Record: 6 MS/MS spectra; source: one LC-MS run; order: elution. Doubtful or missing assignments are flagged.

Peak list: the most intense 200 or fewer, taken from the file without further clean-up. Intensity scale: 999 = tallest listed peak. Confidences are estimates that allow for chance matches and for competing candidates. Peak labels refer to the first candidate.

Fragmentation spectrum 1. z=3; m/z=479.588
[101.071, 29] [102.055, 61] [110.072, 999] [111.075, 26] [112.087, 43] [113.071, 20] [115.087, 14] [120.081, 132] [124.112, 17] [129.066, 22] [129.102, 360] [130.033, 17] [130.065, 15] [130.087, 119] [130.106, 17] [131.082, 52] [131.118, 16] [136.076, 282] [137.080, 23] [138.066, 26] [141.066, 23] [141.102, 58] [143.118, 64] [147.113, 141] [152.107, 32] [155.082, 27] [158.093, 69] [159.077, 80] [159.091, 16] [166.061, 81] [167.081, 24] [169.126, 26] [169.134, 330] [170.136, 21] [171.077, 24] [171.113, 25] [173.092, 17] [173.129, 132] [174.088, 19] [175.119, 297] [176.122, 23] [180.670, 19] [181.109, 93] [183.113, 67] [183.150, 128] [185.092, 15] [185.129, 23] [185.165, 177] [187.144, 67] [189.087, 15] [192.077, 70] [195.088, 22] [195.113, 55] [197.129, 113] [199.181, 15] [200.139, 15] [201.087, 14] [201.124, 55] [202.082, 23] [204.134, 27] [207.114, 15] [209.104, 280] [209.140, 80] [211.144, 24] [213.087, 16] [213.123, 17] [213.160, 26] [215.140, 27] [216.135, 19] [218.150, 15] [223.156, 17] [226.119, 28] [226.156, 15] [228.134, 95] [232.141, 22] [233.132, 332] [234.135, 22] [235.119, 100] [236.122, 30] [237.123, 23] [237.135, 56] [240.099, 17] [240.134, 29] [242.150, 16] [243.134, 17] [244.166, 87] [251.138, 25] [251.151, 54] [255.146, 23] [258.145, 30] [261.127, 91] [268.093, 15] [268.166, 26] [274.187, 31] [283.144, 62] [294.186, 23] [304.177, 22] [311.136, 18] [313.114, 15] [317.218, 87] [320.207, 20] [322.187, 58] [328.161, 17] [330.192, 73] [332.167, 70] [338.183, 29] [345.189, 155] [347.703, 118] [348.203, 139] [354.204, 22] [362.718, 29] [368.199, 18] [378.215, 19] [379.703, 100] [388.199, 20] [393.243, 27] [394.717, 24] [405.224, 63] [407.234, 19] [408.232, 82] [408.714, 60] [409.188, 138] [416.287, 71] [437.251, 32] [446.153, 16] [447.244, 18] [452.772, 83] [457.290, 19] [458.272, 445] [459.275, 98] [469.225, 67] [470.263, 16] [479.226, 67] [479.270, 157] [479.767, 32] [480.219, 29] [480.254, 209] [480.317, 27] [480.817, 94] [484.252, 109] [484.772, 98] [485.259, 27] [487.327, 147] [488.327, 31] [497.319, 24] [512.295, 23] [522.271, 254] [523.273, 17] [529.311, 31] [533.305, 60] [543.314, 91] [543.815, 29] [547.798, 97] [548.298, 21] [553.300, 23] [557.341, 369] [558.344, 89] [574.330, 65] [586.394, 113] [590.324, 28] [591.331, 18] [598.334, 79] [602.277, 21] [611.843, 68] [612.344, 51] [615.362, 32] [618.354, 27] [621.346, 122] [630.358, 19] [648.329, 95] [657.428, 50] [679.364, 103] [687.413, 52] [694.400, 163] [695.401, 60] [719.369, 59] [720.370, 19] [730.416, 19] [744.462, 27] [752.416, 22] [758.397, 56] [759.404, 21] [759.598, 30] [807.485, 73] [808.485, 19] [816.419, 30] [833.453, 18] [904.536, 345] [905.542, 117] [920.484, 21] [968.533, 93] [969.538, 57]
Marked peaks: [(175.119, "y1"), (409.188, "y3"), (522.271, "y4"), (621.346, "y5"), (758.397, "y6"), (379.703, "y6(2+)"), (968.533, "y8"), (484.772, "y8(2+)"), (553.300, "y9(2+)"), (261.127, "b2"), (332.167, "b3"), (469.225, "b4"), (235.119, "b4(2+)"), (679.364, "b6"), (816.419, "b7"), (408.714, "b7(2+)"), (158.093, "y1-NH3"), (345.189, "y3-CH4SO"), (458.272, "y4-CH4SO"), (557.341, "y5-CH4SO"), (694.400, "y6-CH4SO"), (347.703, "y6-CH4SO(2+)"), (807.485, "y7-CH4SO"), (904.536, "y8-CH4SO"), (452.772, "y8-CH4SO(2+)"), (197.129, "b2-CH4SO"), (268.166, "b3-CH4SO"), (405.224, "b4-CH4SO"), (615.362, "b6-CH4SO"), (233.132, "a2"), (322.187, "int(LAH)"), (348.203, "int(HPL)"), (437.251, "int(HVIS)"), (485.259, "int(HPLH)"), (110.072, "Imm-H"), (112.087, "Imm-R-NH3"), (111.075, "Imm-H isotope"), (176.122, "y1 isotope"), (234.135, "a2 isotope"), (459.275, "y4-CH4SO isotope"), (523.273, "y4 isotope"), (558.344, "y5-CH4SO isotope"), (695.401, "y6-CH4SO isotope"), (759.404, "y6 isotope"), (808.485, "y7-CH4SO isotope"), (905.542, "y8-CH4SO isotope"), (969.538, "y8 isotope")]
Rank 1: M[+15.9949]LAHPLHVISM[+15.9949]R (prob. 0.99)
Backbone bonds with an ion: 8 of 11

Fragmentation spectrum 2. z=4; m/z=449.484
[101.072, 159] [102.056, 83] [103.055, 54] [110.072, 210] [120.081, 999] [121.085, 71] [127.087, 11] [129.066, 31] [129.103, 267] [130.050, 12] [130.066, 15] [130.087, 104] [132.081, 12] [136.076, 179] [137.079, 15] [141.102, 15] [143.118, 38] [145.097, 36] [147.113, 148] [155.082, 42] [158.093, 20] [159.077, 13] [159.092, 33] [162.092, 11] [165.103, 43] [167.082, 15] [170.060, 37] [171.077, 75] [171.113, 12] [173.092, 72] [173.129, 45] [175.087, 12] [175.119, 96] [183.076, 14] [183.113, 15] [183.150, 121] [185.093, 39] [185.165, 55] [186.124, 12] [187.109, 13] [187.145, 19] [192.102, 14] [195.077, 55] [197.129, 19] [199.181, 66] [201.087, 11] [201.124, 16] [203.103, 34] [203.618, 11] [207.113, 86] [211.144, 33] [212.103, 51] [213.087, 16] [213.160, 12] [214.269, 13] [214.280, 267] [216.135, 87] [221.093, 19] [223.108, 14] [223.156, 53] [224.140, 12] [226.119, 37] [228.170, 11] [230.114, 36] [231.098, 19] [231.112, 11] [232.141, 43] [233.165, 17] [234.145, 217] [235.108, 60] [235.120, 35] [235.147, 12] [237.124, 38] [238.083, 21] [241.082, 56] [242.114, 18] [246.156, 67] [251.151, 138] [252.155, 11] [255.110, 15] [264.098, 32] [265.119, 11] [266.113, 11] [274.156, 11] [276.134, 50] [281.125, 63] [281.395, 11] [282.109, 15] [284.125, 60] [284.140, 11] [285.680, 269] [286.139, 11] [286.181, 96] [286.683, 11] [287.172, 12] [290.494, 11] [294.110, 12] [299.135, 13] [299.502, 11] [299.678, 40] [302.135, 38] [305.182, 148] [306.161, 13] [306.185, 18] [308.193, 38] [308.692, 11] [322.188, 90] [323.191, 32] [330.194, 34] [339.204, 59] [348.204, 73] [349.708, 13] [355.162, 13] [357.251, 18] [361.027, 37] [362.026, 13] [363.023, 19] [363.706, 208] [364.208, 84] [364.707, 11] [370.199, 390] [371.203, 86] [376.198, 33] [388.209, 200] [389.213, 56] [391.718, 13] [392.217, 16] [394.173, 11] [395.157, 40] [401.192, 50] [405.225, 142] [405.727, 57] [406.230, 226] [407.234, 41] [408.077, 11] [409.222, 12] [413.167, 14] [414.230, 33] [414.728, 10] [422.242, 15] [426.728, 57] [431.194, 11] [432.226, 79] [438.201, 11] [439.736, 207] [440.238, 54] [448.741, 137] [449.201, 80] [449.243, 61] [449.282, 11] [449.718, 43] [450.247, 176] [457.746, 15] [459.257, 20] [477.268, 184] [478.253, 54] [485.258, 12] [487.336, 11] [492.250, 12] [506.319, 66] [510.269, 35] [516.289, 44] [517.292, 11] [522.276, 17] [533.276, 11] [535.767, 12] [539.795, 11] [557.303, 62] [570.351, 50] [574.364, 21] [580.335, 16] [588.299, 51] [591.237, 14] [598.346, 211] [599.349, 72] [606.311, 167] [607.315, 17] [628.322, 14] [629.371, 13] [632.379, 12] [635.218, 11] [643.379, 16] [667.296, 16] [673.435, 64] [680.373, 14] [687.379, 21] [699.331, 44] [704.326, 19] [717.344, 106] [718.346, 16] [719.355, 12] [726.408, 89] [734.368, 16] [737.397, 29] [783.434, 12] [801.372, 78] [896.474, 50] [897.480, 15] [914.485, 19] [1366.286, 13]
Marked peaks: [(147.113, "y1"), (234.145, "y2"), (305.182, "y3"), (406.230, "y4"), (203.618, "y4(2+)"), (477.268, "y5"), (606.311, "y6"), (734.368, "y7"), (251.151, "b2"), (388.209, "b3"), (485.258, "b4"), (598.346, "b5"), (299.678, "b5(2+)"), (726.408, "b6"), (363.706, "b6(2+)"), (414.230, "b7(2+)"), (914.485, "b8"), (457.746, "b8(2+)"), (129.103, "y1-H2O"), (130.087, "y1-NH3"), (216.135, "y2-H2O"), (287.172, "y3-H2O"), (459.257, "y5-H2O"), (588.299, "y6-H2O"), (717.344, "y7-NH3"), (370.199, "b3-H2O"), (580.335, "b5-H2O"), (405.225, "b7-H2O(2+)"), (896.474, "b8-H2O"), (522.276, "b9-H2O(2+)"), (223.156, "a2"), (570.351, "a5"), (145.097, "int(AT-CO)"), (155.082, "int(AT-H2O)"), (159.077, "int(AS)"), (173.092, "int(AT)"), (183.076, "int(EA-H2O)"), (183.150, "int(PI-CO)"), (201.087, "int(EA)"), (207.113, "int(SF-CO)"), (211.144, "int(PI)"), (212.103, "int(QT-H2O)"), (230.114, "int(QT)"), (235.108, "int(SF)"), (235.120, "int(HP)"), (276.134, "int(FQ)"), (284.125, "int(EAT-H2O)"), (302.135, "int(EAT)"), (339.204, "int(PIQ)"), (348.204, "int(LHP)"), (101.072, "Imm-Q"), (102.056, "Imm-E"), (110.072, "Imm-H"), (120.081, "Imm-F"), (121.085, "Imm-F isotope"), (235.147, "y2 isotope"), (252.155, "b2 isotope"), (306.185, "y3 isotope"), (364.208, "b6(2+) isotope"), (364.707, "b6(2+) 2nd isotope"), (371.203, "b3-H2O isotope"), (389.213, "b3 isotope"), (405.727, "b7-H2O(2+) isotope"), (407.234, "y4 isotope"), (414.728, "b7(2+) isotope"), (599.349, "b5 isotope"), (607.315, "y6 isotope"), (718.346, "y7-NH3 isotope"), (719.355, "y7-NH3 2nd isotope"), (897.480, "b8-H2O isotope")]
Rank 1: HLHPIQTSFQEATASK (prob. 0.99)
Backbone bonds with an ion: 14 of 15

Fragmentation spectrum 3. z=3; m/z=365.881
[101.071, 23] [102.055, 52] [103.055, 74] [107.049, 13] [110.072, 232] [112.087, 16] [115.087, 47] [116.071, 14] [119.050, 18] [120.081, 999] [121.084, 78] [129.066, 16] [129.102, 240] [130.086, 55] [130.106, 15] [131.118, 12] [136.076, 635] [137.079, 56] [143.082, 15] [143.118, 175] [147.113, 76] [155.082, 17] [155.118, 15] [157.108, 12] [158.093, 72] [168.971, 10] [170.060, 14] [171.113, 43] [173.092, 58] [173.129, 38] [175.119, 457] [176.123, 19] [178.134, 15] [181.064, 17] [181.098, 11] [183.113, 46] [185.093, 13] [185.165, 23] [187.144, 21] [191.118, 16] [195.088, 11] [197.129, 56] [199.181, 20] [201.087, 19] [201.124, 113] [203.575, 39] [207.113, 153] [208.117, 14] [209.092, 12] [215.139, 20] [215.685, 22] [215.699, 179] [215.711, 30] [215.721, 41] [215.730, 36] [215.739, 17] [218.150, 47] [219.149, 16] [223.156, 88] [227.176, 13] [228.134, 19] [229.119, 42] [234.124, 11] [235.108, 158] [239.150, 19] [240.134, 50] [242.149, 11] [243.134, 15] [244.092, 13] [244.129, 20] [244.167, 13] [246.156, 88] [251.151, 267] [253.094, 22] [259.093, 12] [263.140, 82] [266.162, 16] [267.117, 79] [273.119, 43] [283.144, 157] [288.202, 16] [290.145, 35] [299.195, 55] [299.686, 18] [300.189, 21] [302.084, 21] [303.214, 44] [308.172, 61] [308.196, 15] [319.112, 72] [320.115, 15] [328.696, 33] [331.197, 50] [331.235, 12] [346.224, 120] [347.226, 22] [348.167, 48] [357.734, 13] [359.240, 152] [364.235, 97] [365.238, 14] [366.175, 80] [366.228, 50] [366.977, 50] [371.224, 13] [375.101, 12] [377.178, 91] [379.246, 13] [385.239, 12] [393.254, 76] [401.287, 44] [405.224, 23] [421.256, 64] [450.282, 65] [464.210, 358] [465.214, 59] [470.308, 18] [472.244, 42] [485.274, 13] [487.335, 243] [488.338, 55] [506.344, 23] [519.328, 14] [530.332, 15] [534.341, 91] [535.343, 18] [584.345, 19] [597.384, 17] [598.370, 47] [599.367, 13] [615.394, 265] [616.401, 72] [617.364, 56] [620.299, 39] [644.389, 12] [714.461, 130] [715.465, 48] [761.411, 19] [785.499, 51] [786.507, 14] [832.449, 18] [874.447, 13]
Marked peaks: [(175.119, "y1"), (246.156, "y2"), (359.240, "y3"), (487.335, "y4"), (615.394, "y5"), (714.461, "y6"), (357.734, "y6(2+)"), (785.499, "y7"), (393.254, "y7(2+)"), (157.108, "y1-H2O"), (158.093, "y1-NH3"), (470.308, "y4-NH3"), (598.370, "y5-NH3"), (299.686, "y5-NH3(2+)"), (283.144, "a2"), (143.118, "int(AV-CO)"), (171.113, "int(AV)"), (207.113, "int(YA-CO)"), (228.134, "int(VQ)"), (235.108, "int(YA)"), (101.071, "Imm-Q"), (112.087, "Imm-R-NH3"), (120.081, "Imm-F"), (136.076, "Imm-Y"), (121.084, "Imm-F isotope"), (137.079, "Imm-Y isotope"), (176.123, "y1 isotope"), (208.117, "int(YA-CO) isotope"), (488.338, "y4 isotope"), (616.401, "y5 isotope"), (715.465, "y6 isotope"), (786.507, "y7 isotope")]
Rank 1: FYAVQKLAR (prob. 0.99)
Backbone bonds with an ion: 7 of 8
Probably mixed in: HLLIGVSSDR [z=3] - b2 251.151, y2 290.145, b3 364.235, y3 377.178, y4 464.210, b5 534.341, y6 620.299

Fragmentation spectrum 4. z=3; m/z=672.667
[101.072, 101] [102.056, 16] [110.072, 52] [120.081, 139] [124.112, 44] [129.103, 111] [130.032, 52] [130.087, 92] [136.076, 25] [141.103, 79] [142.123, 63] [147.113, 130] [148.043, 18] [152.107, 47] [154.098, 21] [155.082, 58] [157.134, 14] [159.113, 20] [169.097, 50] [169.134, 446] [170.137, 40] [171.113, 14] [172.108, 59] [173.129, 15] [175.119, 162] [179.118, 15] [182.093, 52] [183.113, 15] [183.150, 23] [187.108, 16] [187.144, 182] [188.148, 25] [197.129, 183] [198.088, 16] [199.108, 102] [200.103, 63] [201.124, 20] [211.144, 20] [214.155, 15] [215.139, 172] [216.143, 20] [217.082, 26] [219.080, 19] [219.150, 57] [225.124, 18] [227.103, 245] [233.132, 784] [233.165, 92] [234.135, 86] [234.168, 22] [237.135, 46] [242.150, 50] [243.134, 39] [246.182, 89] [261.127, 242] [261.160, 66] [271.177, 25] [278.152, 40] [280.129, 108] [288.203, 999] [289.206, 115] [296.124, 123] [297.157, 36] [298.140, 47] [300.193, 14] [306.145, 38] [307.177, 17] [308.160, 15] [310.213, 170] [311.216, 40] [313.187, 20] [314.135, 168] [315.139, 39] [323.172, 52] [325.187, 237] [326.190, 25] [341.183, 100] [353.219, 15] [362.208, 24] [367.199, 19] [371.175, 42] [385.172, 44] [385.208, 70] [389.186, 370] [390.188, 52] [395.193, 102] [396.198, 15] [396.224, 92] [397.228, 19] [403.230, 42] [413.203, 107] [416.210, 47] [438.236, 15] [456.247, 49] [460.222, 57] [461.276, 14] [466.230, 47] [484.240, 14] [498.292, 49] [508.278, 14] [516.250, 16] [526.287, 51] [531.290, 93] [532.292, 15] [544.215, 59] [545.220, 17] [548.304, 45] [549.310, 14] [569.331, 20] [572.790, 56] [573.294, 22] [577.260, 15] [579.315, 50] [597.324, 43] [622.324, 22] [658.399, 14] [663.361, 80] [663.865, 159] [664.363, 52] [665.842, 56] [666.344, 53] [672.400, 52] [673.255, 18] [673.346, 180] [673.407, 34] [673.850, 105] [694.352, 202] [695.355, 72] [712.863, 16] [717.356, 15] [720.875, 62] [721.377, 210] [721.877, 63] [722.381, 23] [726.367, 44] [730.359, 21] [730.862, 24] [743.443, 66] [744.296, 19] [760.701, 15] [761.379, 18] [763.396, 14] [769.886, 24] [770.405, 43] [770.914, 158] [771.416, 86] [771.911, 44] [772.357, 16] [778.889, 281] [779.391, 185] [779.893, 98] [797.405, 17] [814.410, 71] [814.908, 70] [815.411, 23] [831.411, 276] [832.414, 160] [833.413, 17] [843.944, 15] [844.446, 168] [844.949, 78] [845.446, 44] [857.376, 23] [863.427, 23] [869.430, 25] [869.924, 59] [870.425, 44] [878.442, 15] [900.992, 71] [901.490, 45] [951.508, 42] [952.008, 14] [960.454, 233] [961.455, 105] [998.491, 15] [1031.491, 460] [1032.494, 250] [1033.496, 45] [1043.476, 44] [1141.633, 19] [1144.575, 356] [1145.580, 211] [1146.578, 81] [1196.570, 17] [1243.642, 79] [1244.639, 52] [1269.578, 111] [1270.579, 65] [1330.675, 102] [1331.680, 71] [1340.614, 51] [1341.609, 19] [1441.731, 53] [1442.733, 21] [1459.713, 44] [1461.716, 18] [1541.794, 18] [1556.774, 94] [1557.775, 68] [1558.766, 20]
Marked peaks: [(175.119, "y1"), (288.203, "y2"), (403.230, "y3"), (531.290, "y4"), (694.352, "y5"), (831.411, "y6"), (416.210, "y6(2+)"), (960.454, "y7"), (1031.491, "y8"), (516.250, "y8(2+)"), (1144.575, "y9"), (572.790, "y9(2+)"), (1243.642, "y10"), (622.324, "y10(2+)"), (1330.675, "y11"), (665.842, "y11(2+)"), (1459.713, "y12"), (730.359, "y12(2+)"), (1556.774, "y13"), (778.889, "y13(2+)"), (814.410, "y14(2+)"), (878.442, "y15(2+)"), (261.127, "b2"), (389.186, "b3"), (460.222, "b4"), (271.177, "y2-NH3"), (769.886, "y13-H2O(2+)"), (869.430, "y15-H2O(2+)"), (869.924, "y15-NH3(2+)"), (197.129, "b2-CH4SO"), (325.187, "b3-CH4SO"), (371.175, "b3-H2O"), (396.224, "b4-CH4SO"), (233.132, "a2"), (141.103, "int(AP-CO)"), (159.113, "int(SV-CO)"), (169.097, "int(AP)"), (172.108, "int(QA-CO)"), (187.108, "int(SV)"), (199.108, "int(PE-CO)"), (200.103, "int(QA)"), (214.155, "int(LQ-CO)"), (217.082, "int(ES)"), (227.103, "int(PE)"), (242.150, "int(LQ)"), (280.129, "int(APE-H2O)"), (296.124, "int(PES-H2O)"), (297.157, "int(QAP)"), (298.140, "int(APE)"), (300.193, "int(SVL)"), (313.187, "int(LQA)"), (314.135, "int(PES)"), (385.172, "int(APES)"), (413.203, "int(PESV)"), (526.287, "int(PESVL)"), (544.215, "int(HYQD)"), (597.324, "int(PESVLA)"), (101.072, "Imm-Q"), (102.056, "Imm-E"), (110.072, "Imm-H"), (136.076, "Imm-Y"), (234.135, "a2 isotope"), (289.206, "y2 isotope"), (315.139, "int(PES) isotope"), (326.190, "b3-CH4SO isotope"), (390.188, "b3 isotope"), (397.228, "b4-CH4SO isotope"), (532.292, "y4 isotope"), (545.220, "int(HYQD) isotope"), (573.294, "y9(2+) isotope"), (666.344, "y11(2+) isotope"), (695.355, "y5 isotope"), (730.862, "y12(2+) isotope"), (779.391, "y13(2+) isotope"), (779.893, "y13(2+) 2nd isotope"), (814.908, "y14(2+) isotope"), (815.411, "y14(2+) 2nd isotope"), (832.414, "y6 isotope"), (833.413, "y6 2nd isotope"), (870.425, "y15-NH3(2+) isotope"), (961.455, "y7 isotope"), (1032.494, "y8 isotope"), (1033.496, "y8 2nd isotope"), (1145.580, "y9 isotope"), (1146.578, "y9 2nd isotope"), (1244.639, "y10 isotope"), (1331.680, "y11 isotope"), (1557.775, "y13 isotope"), (1558.766, "y13 2nd isotope")]
Rank 1: M[+15.9949]LQAPESVLAEHYQDLR (prob. 0.99)
Backbone bonds with an ion: 15 of 16

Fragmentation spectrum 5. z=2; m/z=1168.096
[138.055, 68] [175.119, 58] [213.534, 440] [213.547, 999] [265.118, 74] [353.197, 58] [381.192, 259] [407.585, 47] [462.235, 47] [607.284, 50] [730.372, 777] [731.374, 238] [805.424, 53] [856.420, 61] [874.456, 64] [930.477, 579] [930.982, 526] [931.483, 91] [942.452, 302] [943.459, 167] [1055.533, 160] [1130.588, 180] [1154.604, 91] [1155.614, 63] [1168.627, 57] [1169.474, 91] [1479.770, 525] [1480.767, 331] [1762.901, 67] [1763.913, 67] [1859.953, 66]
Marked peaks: [(175.119, "y1"), (730.372, "y6"), (942.452, "y8"), (1055.533, "y9"), (1154.604, "y10"), (1479.770, "y13"), (1762.901, "y15"), (1859.953, "y16"), (930.477, "y16(2+)"), (856.420, "b8"), (381.192, "int(PPW)"), (607.284, "int(PPWPE)"), (731.374, "y6 isotope"), (930.982, "y16(2+) isotope"), (931.483, "y16(2+) 2nd isotope"), (943.459, "y8 isotope"), (1155.614, "y10 isotope"), (1480.767, "y13 isotope"), (1763.913, "y15 isotope")]
Rank 1: TSLSSPPWPEVVLPDPVEETR (prob. 0.90)
Backbone bonds with an ion: 8 of 20

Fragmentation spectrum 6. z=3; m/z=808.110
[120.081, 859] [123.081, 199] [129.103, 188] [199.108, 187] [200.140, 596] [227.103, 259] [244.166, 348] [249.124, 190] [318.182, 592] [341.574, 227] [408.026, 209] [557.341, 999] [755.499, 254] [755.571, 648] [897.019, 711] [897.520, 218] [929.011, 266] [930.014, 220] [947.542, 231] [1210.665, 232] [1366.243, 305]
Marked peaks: [(557.341, "y5"), (929.011, "y17(2+)"), (318.182, "b3"), (897.019, "y17-CH4SO(2+)"), (120.081, "Imm-F"), (897.520, "y17-CH4SO(2+) isotope")]
Rank 1: FGLFTPGSRIESILM[+15.9949]SLPLTAR (prob. 0.60); or other (prob. 0.40)

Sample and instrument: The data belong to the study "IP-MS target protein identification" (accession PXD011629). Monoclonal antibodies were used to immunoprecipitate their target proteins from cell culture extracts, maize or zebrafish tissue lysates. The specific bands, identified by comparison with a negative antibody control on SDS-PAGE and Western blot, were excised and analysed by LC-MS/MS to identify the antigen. Conditions of this sample: material: SDS-PAGE gel band of immunoprecipitate; treatment: immunoprecipitation with monoclonal antibody; extract: antibody pull-down, in-gel digest. Protein digestion was performed with trypsin. The fragmentation method was HCD.